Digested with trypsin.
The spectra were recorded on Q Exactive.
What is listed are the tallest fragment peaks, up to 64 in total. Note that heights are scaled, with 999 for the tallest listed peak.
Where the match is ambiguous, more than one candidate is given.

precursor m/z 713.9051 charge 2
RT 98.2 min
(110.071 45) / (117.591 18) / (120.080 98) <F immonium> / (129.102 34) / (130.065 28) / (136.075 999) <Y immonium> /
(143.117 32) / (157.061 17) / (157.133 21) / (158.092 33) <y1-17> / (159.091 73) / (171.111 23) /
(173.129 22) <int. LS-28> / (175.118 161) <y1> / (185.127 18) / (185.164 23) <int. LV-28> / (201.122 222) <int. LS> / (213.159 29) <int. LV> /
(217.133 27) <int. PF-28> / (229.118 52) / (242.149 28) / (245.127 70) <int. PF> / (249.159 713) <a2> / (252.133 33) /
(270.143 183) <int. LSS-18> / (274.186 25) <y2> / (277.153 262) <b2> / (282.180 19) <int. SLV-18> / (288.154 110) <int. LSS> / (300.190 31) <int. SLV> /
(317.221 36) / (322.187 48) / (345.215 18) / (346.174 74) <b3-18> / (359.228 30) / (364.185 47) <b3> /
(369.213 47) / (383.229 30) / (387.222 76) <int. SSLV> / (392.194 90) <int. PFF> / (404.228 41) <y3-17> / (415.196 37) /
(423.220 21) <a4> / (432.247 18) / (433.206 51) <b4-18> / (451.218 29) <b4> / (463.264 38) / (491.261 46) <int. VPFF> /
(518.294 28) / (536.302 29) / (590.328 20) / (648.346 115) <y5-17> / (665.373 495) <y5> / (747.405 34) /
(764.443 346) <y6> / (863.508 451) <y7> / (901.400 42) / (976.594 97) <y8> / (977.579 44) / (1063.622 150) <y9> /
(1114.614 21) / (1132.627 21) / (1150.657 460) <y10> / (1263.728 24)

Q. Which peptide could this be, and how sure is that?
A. YLSSLVVPFFVR [99%]